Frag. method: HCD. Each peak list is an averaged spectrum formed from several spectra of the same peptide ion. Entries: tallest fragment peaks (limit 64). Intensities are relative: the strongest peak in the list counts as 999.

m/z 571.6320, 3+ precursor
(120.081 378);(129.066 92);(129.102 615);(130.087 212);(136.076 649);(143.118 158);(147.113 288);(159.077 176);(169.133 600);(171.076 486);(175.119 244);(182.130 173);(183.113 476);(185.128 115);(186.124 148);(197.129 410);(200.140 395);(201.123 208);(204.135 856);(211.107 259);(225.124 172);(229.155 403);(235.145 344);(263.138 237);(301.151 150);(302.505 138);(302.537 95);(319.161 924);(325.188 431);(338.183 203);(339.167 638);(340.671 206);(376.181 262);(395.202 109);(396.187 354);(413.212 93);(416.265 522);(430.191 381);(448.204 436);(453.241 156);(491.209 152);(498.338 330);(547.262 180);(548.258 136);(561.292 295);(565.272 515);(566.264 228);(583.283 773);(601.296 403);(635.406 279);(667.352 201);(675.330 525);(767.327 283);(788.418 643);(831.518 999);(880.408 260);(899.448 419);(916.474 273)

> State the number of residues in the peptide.
Residues: 16.

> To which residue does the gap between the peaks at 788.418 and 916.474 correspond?
It works out to 128.056, which fits glutamine (Q) (residue mass 128.059).

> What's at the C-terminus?
Lysine, K.

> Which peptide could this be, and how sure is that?
QVQGSTPVQLNLEN(deam)GK (confidence 99%)

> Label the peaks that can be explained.
  129.102 y1-18
  130.087 y1-17
  147.113 y1
  169.133 int(PV-28)
  186.124 y2-18
  197.129 int(PV)
  200.140 a2
  204.135 y2
  211.107 b2-17
  301.151 y3-18
  319.161 y3
  325.188 int(PVQ)
  338.183 b3-18
  339.167 b3-17
  395.202 b4-18
  396.187 b4-17
  413.212 b4
  430.191 y4-18
  448.204 y4
  453.241 y13(3+)
  561.292 y5
  583.283 b6-18
  601.296 b6
  675.330 y6
  788.418 y7
  899.448 y8-17
  916.474 y8